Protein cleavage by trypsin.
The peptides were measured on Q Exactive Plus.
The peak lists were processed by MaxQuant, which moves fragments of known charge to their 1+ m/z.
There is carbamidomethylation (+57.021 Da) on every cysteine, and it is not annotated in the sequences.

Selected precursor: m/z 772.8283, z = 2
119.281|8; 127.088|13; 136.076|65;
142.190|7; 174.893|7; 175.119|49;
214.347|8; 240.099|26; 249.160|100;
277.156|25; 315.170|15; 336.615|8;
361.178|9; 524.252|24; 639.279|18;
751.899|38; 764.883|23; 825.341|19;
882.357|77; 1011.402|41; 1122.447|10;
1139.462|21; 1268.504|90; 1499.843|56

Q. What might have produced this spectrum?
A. YIEQEGGEDYADR (prob. 0.99)

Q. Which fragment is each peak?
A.
y1 175.119
y3 361.178
y4 524.252
y5 639.279
y7 825.341
y8 882.357
y9 1011.402
y10 1139.462
y11 1268.504
b2 277.156
y10-NH3 1122.447
a2 249.160
Y immonium 136.076